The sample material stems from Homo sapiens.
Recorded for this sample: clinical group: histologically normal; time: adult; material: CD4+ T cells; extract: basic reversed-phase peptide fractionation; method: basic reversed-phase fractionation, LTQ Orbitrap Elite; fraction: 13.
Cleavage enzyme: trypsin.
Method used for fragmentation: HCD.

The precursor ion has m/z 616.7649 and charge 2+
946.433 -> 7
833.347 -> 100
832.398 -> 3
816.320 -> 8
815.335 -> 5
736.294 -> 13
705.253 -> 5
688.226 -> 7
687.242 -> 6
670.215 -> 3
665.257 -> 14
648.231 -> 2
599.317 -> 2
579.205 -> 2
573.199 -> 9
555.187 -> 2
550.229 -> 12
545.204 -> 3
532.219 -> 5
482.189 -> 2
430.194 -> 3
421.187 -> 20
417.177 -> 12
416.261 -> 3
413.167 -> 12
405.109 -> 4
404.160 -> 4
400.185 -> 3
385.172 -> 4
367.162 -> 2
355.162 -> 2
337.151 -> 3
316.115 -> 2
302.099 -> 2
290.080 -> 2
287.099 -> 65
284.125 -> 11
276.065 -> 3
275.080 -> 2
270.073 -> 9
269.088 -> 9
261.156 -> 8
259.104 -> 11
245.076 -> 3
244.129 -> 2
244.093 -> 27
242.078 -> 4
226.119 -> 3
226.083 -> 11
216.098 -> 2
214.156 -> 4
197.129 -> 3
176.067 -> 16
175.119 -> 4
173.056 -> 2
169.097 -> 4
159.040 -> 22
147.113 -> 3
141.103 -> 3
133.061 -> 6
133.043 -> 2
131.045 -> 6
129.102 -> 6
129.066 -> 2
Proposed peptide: (+43.01)-DQLPADEC(+57.02)NK 99%
Modifications: carbamylation on the N-terminus and carbamidomethylation on C8
Chemical formula: C48H77N15O21S
Precursor error: +1.1 ppm
Matched intensity: 75%
Cleavages seen: 9 of 9
Species: Homo sapiens
Measured neutral mass: 1231.515 Da
Order taken from the database: none
Assigned peaks: 833.347 = y7 | 287.099 = b2 | 159.040 = b1 | 421.187 = y3 | 665.257 = y5 | 736.294 = y6 | 550.229 = y4 | 417.177 = y7++ | 413.167 = internal-PADE | 284.125 = internal-PAD | 259.104 = a2 | 573.199 = internal-PADEC(+57.02) | 270.073 = b2-NH3 | 269.088 = b2-H2O | 816.320 = y7-NH3 | 261.156 = y2 | 946.433 = y8 | 687.242 = internal-PADEC(+57.02)N | 129.102 = y1-H2O | 131.045 = a1 | 815.335 = y7-H2O | 532.219 = y4-H2O | 404.160 = y3-NH3 | 169.097 = internal-PA | 405.109 = internal-DEC(+57.02) | 141.103 = internal-PA-CO | 245.076 = internal-DE | 400.185 = b3 | 147.113 = y1 | 275.080 = internal-C(+57.02)N | 244.129 = y2-NH3 | 316.115 = internal-ADE | 648.231 = y5-NH3 | 133.043 = imm(C(cam)) | 290.080 = internal-EC(+57.02)